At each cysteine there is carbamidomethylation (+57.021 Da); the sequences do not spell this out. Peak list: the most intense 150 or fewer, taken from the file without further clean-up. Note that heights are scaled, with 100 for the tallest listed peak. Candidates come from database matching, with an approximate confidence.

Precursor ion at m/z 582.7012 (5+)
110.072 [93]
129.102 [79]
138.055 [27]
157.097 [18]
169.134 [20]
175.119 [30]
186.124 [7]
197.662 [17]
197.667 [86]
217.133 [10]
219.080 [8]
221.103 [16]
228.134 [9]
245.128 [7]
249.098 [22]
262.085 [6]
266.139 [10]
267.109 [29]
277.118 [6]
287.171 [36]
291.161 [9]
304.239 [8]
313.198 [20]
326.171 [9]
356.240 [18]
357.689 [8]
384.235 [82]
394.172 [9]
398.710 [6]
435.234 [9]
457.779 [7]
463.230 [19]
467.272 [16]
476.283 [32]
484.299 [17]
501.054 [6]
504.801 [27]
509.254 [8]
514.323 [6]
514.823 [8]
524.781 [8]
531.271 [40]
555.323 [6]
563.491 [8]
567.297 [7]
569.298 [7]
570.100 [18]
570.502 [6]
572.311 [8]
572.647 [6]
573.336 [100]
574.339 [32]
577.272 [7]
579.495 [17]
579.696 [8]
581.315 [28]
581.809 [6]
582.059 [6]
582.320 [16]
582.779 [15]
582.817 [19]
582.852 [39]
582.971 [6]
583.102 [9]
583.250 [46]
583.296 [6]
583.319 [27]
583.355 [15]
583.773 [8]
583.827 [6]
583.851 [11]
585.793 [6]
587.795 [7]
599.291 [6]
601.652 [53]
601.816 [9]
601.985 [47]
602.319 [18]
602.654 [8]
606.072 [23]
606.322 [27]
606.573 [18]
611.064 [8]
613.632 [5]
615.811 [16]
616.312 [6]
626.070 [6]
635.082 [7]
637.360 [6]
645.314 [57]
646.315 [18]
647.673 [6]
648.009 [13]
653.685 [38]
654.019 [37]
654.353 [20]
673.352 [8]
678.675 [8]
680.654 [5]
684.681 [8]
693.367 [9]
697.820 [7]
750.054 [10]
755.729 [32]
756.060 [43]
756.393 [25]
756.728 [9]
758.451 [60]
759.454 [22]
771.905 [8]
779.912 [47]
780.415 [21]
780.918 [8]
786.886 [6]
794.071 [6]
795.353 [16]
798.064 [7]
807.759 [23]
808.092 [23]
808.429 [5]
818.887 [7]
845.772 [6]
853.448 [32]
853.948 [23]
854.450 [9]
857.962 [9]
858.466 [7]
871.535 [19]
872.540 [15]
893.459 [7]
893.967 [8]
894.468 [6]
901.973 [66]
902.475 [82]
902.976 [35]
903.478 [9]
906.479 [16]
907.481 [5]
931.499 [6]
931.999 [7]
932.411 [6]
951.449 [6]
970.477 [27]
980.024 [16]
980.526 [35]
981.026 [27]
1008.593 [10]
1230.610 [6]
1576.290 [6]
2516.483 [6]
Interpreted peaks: 175.12 -> y1 +R; 476.28 -> y4 +STI; 573.34 -> y5 +P; 287.17 -> y5++; 758.45 -> y7 +GK; 871.54 -> y8 +I; 1008.59 -> y9 +H; 504.80 -> y9++; 637.36 -> y11++ +HQ; 779.91 -> y15++; 853.45 -> y16++ +F; 569.30 -> y16+++; 901.97 -> y17++ +P; 601.65 -> y17+++; 755.73 -> y21+++; 313.20 -> b3 +RGV; 384.24 -> b4 +A; 531.27 -> b5 +M[Oxidation]; 266.14 -> b5++; 645.31 -> b6 +N; 970.48 -> b9 +PVE; 818.89 -> b16++; 951.45 -> b18++ +HQ; 186.12 -> y3-H2O++; 555.32 -> y5-H2O; 893.46 -> y17-NH3++; 467.27 -> b5-CH4SO; 581.32 -> b6-CH4SO; 906.48 -> b9-CH4SO; 356.24 -> a4; 129.10 -> internal-GV-CO; 157.10 -> internal-GV; 217.13 -> internal-PF-CO; 219.08 -> internal-AM[Oxidation]; 228.13 -> internal-GVA; 245.13 -> internal-PF; 249.10 -> internal-EH-H2O; 262.09 -> internal-M[Oxidation]N; 267.11 -> internal-EH; 326.17 -> internal-PVE; 463.23 -> internal-PVEH; 110.07 -> imm. H; 574.34 -> y5 isotope; 582.32 -> b6-CH4SO isotope; 601.99 -> y17+++ isotope; 602.32 -> y17+++ 2nd isotope; 602.65 -> y17+++ 3rd isotope; 646.32 -> b6 isotope; 756.06 -> y21+++ isotope; 756.39 -> y21+++ 2nd isotope; 756.73 -> y21+++ 3rd isotope; 759.45 -> y7 isotope; 780.42 -> y15++ isotope; 780.92 -> y15++ 2nd isotope; 853.95 -> y16++ isotope; 854.45 -> y16++ 2nd isotope; 872.54 -> y8 isotope; 893.97 -> y17-NH3++ isotope; 894.47 -> y17-NH3++ 2nd isotope; 902.48 -> y17++ isotope; 902.98 -> y17++ 2nd isotope; 903.48 -> y17++ 3rd isotope; 907.48 -> b9-CH4SO isotope
Match: RGVAM[Oxidation]NPVEHPFGGGNHQHIGKPSTIR (confidence 99%)
Modifications: oxidation on M5; Calculated monoisotopic mass: 2908.4627 Da; Protein: Large ribosomal subunit protein uL2 (RPL8, P62917); Taxon: Homo sapiens; Neutral mass: 2908.470 Da; Order taken from the database: R1-V3, P7-E9, G13-N16, H17-Q18, G21-K22, S24-I26

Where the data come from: Species of origin: Homo sapiens. Sample conditions: strain: HEK293; material: cells; fraction: 11. Fragmentation type: HCD.